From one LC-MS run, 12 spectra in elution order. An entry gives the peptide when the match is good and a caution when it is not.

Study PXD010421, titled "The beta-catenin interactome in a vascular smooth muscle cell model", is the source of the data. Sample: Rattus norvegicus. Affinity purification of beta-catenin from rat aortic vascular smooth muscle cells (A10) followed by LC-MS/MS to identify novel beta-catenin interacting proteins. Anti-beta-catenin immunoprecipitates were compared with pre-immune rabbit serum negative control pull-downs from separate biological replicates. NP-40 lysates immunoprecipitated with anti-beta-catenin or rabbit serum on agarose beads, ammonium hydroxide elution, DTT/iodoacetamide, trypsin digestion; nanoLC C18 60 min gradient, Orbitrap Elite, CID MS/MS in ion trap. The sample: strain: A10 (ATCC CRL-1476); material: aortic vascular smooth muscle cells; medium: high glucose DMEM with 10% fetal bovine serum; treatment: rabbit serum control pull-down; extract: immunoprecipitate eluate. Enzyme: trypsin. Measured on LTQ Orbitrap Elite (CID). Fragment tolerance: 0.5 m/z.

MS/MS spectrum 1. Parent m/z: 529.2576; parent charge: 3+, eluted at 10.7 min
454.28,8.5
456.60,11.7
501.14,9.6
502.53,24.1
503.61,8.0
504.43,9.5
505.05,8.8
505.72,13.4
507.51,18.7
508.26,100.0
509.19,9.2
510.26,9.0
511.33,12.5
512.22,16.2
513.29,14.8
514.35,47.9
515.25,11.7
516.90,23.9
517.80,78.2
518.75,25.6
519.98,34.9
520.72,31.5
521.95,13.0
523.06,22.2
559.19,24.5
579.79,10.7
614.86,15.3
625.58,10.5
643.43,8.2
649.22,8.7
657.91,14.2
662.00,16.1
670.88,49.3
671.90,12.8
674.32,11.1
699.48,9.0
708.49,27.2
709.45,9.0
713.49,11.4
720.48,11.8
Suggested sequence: [Carbamidomethyl]-ITRPGNTDDPSGGNK
Posterior probability: 85%
Fragment ions: 514.35 = b9++ | 559.19 = y6 | 579.79 = y12++ | 657.91 = y13++ | 674.32 = y7 | 708.49 = y14++ | 720.48 = b14++

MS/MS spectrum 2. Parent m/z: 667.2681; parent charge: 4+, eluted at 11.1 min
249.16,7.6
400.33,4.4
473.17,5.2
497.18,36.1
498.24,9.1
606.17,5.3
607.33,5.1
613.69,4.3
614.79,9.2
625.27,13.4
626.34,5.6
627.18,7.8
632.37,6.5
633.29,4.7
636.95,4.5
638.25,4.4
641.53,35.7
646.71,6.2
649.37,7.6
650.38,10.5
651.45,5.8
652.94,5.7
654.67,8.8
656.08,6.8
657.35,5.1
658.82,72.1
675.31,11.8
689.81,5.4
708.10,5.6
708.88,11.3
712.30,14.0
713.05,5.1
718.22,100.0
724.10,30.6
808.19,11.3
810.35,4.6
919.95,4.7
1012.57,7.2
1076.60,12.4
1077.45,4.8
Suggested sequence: unknown

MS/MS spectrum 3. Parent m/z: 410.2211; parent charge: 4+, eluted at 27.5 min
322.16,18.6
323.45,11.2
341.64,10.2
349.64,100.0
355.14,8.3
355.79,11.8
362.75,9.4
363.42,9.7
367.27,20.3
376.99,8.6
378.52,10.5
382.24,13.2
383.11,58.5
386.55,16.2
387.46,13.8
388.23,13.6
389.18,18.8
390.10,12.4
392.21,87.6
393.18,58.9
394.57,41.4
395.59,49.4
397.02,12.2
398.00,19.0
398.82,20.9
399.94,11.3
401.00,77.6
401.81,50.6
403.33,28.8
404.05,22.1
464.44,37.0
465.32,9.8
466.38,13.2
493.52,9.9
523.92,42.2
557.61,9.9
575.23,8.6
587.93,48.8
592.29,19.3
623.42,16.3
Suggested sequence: [Carbamidomethyl]-DRRPVHLDQAAFR
Posterior probability: 30%
Alternatives: DRRPVH[Carbamidomethyl]LDQAAFR (25%); D[Carbamidomethyl]RRPVHLDQAAFR (10%)
Fragment ions for the leading candidate: 322.16 = y2 | 349.64 = b8+++ | 464.44 = y4 | 465.32 = y4 isotope | 466.38 = b7++ | 523.92 = b8++ | 587.93 = b9++ | 592.29 = y5 | 623.42 = b10++

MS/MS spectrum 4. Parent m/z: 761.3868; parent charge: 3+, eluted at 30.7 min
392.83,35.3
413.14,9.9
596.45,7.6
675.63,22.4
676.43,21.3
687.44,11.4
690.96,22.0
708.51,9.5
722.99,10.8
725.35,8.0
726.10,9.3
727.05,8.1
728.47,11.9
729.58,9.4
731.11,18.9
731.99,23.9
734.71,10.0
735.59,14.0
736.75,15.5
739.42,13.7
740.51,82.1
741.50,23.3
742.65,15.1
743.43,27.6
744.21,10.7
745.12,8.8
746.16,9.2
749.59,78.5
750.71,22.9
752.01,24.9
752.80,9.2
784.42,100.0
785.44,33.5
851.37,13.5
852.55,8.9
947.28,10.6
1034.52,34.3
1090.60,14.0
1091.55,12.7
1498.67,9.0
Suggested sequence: TLSSPNN[Deamidated]RPSGEASVPPTSAVGR
Posterior probability: 30%
Alternatives: TLSSPN[Deamidated]NRPSGEASVPPTSAVGR (20%)
Fragment ions for the leading candidate: 392.83 = y8++ | 687.44 = y7 | 749.59 = b15++ | 784.42 = y8 | 785.44 = y8 isotope | 947.28 = y19++ | 1034.52 = y21++ | 1498.67 = b15

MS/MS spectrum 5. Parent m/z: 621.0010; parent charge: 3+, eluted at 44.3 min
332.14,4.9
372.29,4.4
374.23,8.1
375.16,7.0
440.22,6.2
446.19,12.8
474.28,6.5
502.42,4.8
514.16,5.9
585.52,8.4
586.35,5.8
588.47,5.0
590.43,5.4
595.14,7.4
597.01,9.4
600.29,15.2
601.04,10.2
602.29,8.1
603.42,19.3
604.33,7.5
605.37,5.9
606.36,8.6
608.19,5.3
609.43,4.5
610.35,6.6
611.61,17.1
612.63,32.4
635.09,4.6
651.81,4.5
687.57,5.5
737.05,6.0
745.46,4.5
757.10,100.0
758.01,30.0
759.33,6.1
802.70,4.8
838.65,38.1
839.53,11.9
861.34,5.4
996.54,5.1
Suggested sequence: [Carbamidomethyl]-KYPSIIVNC[Carbamidomethyl]VEEKPK
Posterior probability: 80%
Alternatives: K[Carbamidomethyl]YPSIIVNC[Carbamidomethyl]VEEKPK (10%)
Fragment ions for the leading candidate: 332.14 = b2-NH3 | 372.29 = y3 | 446.19 = b3 | 502.42 = y8++ | 745.46 = b12++ | 757.10 = y13++ | 759.33 = b6 | 838.65 = y14++

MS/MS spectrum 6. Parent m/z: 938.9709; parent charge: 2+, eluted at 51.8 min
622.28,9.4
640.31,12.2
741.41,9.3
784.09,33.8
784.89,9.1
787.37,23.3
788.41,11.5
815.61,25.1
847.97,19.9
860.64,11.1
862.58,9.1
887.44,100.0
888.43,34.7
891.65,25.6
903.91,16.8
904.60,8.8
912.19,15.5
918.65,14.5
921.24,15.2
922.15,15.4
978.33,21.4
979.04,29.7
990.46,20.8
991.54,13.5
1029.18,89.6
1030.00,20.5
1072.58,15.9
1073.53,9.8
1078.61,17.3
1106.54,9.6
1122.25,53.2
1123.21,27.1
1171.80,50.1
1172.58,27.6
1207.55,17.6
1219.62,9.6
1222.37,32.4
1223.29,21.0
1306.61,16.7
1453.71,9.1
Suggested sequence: [Carbamidomethyl]-VLVDSSFGQPTTQGEVR
Posterior probability: 35%
Fragment ions: 640.31 = b6-H2O | 787.37 = b7-H2O | 788.41 = b7-H2O isotope | 862.58 = b8 | 887.44 = y8 | 888.43 = y8 isotope | 990.46 = b9 | 991.54 = b9 isotope | 1072.58 = y10 | 1073.53 = y10 isotope | 1219.62 = y11 | 1306.61 = y12

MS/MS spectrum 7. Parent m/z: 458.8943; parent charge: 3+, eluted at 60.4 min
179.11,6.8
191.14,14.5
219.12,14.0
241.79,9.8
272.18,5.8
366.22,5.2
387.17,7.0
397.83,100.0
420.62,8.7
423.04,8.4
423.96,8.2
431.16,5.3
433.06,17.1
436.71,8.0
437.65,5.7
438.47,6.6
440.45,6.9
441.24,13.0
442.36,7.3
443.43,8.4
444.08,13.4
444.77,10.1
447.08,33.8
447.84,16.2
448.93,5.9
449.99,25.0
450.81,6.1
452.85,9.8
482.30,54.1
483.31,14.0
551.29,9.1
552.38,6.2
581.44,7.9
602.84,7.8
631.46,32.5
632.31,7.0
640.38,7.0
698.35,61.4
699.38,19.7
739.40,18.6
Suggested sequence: IGGNEGIDVPIPR and a calcium ion in place of two protons (+37.947 Da), position not fixed by the fragments
Posterior probability: 90%
Fragment ions: 241.79 = y4++ | 272.18 = y2 | 397.83 = b8++ | 447.08 = b9++ | 482.30 = y4 | 483.31 = y4 isotope | 581.44 = y5 | 602.84 = y11++ | 631.46 = y12++

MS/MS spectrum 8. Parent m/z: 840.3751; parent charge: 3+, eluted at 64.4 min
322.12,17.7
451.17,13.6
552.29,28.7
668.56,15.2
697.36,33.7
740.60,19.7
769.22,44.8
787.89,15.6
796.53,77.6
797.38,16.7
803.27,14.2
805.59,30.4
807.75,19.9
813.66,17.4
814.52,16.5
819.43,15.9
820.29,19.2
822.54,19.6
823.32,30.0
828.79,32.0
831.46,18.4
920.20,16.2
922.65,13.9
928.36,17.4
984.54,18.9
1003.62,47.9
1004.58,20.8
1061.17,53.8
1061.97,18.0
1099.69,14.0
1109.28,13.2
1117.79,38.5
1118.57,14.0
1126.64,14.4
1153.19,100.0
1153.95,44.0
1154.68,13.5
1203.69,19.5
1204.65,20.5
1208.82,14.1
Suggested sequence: LTALDYHNPTGFNC[Trioxidation]KDETEFR
Posterior probability: 75%
Fragment ions: 322.12 = y2 | 451.17 = y3 | 552.29 = y4 | 668.56 = y10++ | 697.36 = y11++ | 769.22 = y19+++ | 796.53 = y13++ or y6 | 920.20 = b16++ | 928.36 = b8 | 984.54 = b17++ | 1003.62 = y16++ | 1061.17 = y17++ | 1099.69 = b19++ | 1117.79 = y18++ | 1126.64 = b10 | 1153.19 = y19++ | 1203.69 = y20++

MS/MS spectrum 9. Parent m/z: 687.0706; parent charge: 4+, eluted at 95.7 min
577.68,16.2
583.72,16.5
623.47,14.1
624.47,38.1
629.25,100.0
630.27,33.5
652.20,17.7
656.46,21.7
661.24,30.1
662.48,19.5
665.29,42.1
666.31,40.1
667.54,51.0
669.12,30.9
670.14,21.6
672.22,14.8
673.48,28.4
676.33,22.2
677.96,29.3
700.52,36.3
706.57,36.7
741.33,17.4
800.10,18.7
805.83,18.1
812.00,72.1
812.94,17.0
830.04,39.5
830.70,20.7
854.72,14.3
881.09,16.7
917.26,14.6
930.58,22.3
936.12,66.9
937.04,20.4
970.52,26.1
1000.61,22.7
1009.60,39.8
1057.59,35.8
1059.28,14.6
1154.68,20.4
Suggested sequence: EKPYFPIPEDC[Carbamidomethyl]TFIQNVPLEDR, carrying a potassium ion in place of a proton (+37.956 Da) at an undetermined site
Posterior probability: 40%
Fragment ions: 629.25 = y5 | 630.27 = y5 isotope | 665.29 = b5 | 936.12 = y15++ | 970.52 = y8 | 1000.61 = b16-H2O++ | 1009.60 = b16++ | 1059.28 = b17++

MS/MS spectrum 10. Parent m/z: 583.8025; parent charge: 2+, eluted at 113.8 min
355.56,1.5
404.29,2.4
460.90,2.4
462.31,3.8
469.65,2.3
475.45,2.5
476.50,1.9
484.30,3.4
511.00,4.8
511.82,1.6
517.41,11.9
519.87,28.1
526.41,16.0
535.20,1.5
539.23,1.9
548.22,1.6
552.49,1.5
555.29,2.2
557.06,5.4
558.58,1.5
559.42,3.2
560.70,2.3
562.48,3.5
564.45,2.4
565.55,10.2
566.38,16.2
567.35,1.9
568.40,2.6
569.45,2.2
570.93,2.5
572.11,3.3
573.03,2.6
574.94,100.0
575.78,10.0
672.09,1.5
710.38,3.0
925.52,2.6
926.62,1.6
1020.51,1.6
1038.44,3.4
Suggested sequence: DLLDLLVEAK plus a calcium ion in place of two protons (+37.947 Da), site not determined
Posterior probability: 90%
Fragment ions: 469.65 = y8++ | 517.41 = y9-H2O++ | 526.41 = y9++ | 559.42 = y5 | 574.94 = precursor-H2O++ | 1020.51 = b9

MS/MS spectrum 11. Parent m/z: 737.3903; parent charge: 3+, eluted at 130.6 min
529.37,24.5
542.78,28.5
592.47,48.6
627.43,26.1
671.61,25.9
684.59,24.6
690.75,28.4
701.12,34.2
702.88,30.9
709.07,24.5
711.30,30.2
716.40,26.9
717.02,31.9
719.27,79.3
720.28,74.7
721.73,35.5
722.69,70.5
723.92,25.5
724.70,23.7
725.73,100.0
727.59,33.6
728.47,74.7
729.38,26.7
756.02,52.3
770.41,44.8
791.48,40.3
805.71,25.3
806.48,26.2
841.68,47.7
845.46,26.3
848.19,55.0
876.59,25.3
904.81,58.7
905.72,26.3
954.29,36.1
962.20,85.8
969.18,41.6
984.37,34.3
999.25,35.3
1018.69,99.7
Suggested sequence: [Carbamidomethyl]-HILGFDTGDAVLNEAAQILR
Posterior probability: 65%
Fragment ions: 529.37 = y4 | 542.78 = b10++ | 592.47 = b11++ | 671.61 = y6 | 770.41 = b14++ | 805.71 = b15++ | 841.68 = b16++ | 962.20 = b18++ | 1018.69 = b19++

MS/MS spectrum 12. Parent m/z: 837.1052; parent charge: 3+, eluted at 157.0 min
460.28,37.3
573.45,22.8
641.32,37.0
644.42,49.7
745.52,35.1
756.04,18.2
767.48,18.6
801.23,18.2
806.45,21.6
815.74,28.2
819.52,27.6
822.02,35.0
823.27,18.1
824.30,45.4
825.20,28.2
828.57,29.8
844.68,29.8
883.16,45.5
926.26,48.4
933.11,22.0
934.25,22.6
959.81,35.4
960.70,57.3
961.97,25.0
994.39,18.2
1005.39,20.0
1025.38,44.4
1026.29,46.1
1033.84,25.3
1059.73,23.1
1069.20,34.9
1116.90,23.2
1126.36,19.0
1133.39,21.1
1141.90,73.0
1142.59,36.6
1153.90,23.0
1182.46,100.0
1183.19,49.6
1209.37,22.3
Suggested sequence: unknown